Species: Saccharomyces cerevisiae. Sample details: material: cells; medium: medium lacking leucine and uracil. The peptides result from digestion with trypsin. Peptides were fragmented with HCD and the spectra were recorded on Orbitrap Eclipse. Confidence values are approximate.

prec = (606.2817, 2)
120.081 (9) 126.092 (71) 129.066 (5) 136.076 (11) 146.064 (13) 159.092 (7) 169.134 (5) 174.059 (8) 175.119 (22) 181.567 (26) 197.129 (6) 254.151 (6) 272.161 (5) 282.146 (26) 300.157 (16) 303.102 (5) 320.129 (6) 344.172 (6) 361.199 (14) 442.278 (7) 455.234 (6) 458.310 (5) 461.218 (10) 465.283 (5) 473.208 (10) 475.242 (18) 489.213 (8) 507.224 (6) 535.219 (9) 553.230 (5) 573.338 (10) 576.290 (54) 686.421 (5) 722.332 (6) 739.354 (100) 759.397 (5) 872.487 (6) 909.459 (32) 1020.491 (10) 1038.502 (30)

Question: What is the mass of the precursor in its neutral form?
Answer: It comes to 1210.549 Da, via (m/z − 1.00728) × 2.

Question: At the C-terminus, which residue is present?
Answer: Arginine (R)

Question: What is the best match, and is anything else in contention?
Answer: [Acetyl]-MEK[Acetyl]YTNWR
Confidence: secure, 99%
Also possible: nothing close

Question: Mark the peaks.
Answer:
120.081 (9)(unassigned) 126.092 (71)(immonium K(ac)-NH3) 129.066 (5)(unassigned) 136.076 (11)(immonium Y) 146.064 (13)(a1) 159.092 (7)(immonium W) 169.134 (5)(unassigned) 174.059 (8)(b1) 175.119 (22)(y1) 181.567 (26)(unassigned) 197.129 (6)(unassigned) 254.151 (6)(unassigned) 272.161 (5)(int. EK[Acetyl]-CO) 282.146 (26)(int. EK[Acetyl]-H2O) 300.157 (16)(int. EK[Acetyl]) 303.102 (5)(b2) 320.129 (6)(unassigned) 344.172 (6)(y2-NH3) 361.199 (14)(y2) 442.278 (7)(unassigned) 455.234 (6)(y6++) 458.310 (5)(unassigned) 461.218 (10)(unassigned) 465.283 (5)(unassigned) 473.208 (10)(b3) 475.242 (18)(y3) 489.213 (8)(unassigned) 507.224 (6)(unassigned) 535.219 (9)(unassigned) 553.230 (5)(unassigned) 573.338 (10)(unassigned) 576.290 (54)(y4) 686.421 (5)(unassigned) 722.332 (6)(y5-NH3) 739.354 (100)(y5) 759.397 (5)(unassigned) 872.487 (6)(unassigned) 909.459 (32)(y6) 1020.491 (10)(y7-H2O) 1038.502 (30)(y7)

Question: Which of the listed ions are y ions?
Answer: y1, y2, y3, y4, y5, y6 and y7.

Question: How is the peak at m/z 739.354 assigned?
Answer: What appears at m/z 739.354 is y5, namely the last 5 residues (YTNWR), charge 1+.